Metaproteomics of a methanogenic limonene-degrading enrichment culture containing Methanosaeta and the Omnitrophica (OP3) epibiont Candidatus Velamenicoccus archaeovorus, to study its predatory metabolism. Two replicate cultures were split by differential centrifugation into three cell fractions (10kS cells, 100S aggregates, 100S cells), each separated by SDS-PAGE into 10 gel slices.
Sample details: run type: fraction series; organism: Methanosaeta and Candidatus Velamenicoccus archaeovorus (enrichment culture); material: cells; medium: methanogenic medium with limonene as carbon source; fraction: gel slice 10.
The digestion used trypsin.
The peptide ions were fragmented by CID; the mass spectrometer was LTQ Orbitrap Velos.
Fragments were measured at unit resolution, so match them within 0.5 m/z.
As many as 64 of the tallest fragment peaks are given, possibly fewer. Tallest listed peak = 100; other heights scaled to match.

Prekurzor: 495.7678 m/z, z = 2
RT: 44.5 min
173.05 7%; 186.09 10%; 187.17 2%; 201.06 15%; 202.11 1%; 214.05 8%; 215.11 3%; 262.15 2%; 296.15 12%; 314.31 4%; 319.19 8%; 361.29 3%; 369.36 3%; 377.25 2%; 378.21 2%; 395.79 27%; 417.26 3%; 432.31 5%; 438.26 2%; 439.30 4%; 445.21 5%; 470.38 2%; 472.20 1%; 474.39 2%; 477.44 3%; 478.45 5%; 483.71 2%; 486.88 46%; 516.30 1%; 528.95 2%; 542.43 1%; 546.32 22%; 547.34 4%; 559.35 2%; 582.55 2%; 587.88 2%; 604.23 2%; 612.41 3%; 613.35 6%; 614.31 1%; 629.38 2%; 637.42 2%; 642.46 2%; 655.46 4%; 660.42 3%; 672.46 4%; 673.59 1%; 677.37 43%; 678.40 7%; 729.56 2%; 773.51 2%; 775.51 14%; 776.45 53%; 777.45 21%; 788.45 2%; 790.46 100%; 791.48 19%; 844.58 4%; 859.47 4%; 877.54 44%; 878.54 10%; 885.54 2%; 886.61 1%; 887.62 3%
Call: ISLMNIGDK
Chance of being right: 0.99
Runners-up: none close
Chemical formula: C42H75N11O14S; Theoretical neutral mass: 989.5216 Da; Precursor mass error: -0.5 ppm; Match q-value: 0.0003
Fragment ions:
173.05 7% (?); 186.09 10% (?); 187.17 2% (?); 201.06 15% (b(2)); 202.11 1% (?); 214.05 8% (?); 215.11 3% (?); 262.15 2% (y(2)); 296.15 12% (b(3)-H2O); 314.31 4% (b(3)); 319.19 8% (y(3)); 361.29 3% (?); 369.36 3% (?); 377.25 2% (?); 378.21 2% (?); 395.79 27% (y(7)²⁺); 417.26 3% (a(4)); 432.31 5% (y(4)); 438.26 2% (?); 439.30 4% (y(8)²⁺); 445.21 5% (b(4)); 470.38 2% (?); 472.20 1% (?); 474.39 2% (?); 477.44 3% (?); 478.45 5% (?); 483.71 2% (?); 486.88 46% (precursor-H2O²⁺); 516.30 1% (?); 528.95 2% (?); 542.43 1% (?); 546.32 22% (y(5)); 547.34 4% (y(5) isotope); 559.35 2% (b(5)); 582.55 2% (?); 587.88 2% (?); 604.23 2% (?); 612.41 3% (?); 613.35 6% (?); 614.31 1% (?); 629.38 2% (?); 637.42 2% (?); 642.46 2% (?); 655.46 4% (b(6)-NH3); 660.42 3% (y(6)-NH3); 672.46 4% (b(6)); 673.59 1% (b(6) isotope); 677.37 43% (y(6)); 678.40 7% (y(6) isotope); 729.56 2% (?); 773.51 2% (?); 775.51 14% (?); 776.45 53% (?); 777.45 21% (?); 788.45 2% (?); 790.46 100% (y(7)); 791.48 19% (y(7) isotope); 844.58 4% (b(8)); 859.47 4% (y(8)-H2O); 877.54 44% (y(8)); 878.54 10% (y(8) isotope); 885.54 2% (?); 886.61 1% (?); 887.62 3% (?)